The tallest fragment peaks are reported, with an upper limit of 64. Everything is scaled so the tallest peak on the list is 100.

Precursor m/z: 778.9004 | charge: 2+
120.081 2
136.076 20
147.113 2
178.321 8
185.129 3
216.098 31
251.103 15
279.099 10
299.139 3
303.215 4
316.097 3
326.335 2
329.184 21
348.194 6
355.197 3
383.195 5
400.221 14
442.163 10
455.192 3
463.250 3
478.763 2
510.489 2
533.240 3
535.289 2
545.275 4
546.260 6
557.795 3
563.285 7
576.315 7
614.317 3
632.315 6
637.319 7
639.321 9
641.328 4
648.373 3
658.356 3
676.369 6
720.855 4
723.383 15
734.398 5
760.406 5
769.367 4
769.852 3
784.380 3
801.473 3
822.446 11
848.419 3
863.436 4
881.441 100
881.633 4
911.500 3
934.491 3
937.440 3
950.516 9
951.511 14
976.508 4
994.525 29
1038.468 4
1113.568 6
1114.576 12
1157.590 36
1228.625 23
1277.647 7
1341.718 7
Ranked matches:
  TNLAYLPFSSGTTGK (0.99)
Mods: none | Bond coverage: 9 of 14 | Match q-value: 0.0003 | Order not shown by the fragments: T1-N2, G11-G14
What each peak is: 147.11 [y1+]; 463.25 [y5+]; 637.32 [y7+]; 784.38 [y8+]; 881.44 [y9+]; 994.53 [y10+]; 1157.59 [y11+]; 1228.63 [y12+]; 1341.72 [y13+]; 216.10 [b2+]; 329.18 [b3+]; 400.22 [b4+]; 563.29 [b5+]; 676.37 [b6+]; 863.44 [y9-H2O+]; 976.51 [y10-H2O+]; 383.20 [b4-NH3+]; 545.28 [b5-H2O+]; 546.26 [b5-NH3+]; 658.36 [b6-H2O+]; 535.29 [a5+]; 648.37 [a6+]; 185.13 [int(LA)]; 348.19 [int(LAY)]; 120.08 [imm(F)]; 136.08 [imm(Y)]

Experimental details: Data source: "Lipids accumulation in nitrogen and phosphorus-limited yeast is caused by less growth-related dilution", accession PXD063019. The study covers Yarrowia lipolytica and Rhodotorula toruloides. Sample details: strain: IFO0880; material: cells; method: label-free data-dependent acquisition, Orbitrap Fusion Lumos. Cleaved with trypsin. Spectra were acquired by HCD fragmentation.